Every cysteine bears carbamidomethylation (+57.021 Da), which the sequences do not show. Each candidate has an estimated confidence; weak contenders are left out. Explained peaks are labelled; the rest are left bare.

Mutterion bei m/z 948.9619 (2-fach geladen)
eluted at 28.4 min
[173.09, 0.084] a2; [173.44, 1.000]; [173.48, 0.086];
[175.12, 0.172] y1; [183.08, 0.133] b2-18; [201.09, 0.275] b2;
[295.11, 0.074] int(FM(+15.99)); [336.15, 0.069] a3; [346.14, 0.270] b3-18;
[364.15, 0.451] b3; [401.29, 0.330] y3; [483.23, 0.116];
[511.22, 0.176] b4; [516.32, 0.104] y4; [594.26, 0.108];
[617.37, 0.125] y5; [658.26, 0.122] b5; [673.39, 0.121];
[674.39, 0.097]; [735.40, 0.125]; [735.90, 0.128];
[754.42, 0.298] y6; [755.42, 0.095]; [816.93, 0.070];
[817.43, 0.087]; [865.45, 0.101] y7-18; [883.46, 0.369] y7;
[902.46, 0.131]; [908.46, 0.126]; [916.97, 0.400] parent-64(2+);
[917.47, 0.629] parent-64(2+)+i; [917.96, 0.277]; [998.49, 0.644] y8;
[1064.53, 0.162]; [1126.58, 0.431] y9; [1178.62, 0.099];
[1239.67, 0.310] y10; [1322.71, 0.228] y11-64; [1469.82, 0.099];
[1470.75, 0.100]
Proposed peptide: (+26.02)-SSYFM(+15.99)LKDEHTDLLR, probability 90%
Mods: an acetaldehyde adduct on the N-terminus and oxidation on M5; Backbone bonds with an ion: 12 of 14; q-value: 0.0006; Observed mass: 1895.909 Da; Residues whose order the peaks leave open: S1-S2

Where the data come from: This sample is of Fusobacterium nucleatum subsp. nucleatum ATCC 23726 origin. Recorded for this sample: strain: ATCC 23726. Digestion: trypsin. The measurements used Orbitrap Fusion as the mass spectrometer and HCD for fragmentation.